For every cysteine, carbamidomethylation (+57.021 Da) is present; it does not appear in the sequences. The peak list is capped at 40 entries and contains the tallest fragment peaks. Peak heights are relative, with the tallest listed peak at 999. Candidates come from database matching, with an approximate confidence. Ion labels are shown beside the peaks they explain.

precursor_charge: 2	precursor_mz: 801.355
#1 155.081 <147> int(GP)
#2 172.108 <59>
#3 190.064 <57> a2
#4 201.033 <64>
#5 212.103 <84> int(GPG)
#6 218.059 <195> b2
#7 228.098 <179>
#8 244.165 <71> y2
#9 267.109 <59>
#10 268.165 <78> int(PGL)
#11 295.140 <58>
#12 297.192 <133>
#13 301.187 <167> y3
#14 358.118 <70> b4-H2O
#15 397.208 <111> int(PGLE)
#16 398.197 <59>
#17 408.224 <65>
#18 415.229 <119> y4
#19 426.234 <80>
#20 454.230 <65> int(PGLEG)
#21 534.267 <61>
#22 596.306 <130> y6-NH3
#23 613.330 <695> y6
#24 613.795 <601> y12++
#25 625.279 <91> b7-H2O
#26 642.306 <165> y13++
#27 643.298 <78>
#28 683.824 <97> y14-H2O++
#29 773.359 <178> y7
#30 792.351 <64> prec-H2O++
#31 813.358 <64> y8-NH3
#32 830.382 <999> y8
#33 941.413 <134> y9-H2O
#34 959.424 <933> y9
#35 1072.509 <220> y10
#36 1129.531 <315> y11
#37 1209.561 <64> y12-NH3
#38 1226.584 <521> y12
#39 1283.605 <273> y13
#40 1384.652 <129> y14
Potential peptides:
  GCTGPGLEGCPTNGPK, probability 0.99
Formula: C64H104N20O24S2
Calculated monoisotopic mass: 1600.6974 Da
Intensity explained: 88%
Backbone bonds with an ion: 12 of 15
Protein: Epidermal growth factor receptor (EGFR, P00533)
Precursor neutral mass: 1600.695 Da

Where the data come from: The sample derives from Homo sapiens. Recorded for this sample: material: cells; genotype: wild type EGFR; extract: EGFR immunoprecipitate; method: AP-MS, Q Exactive. Fragmented by HCD.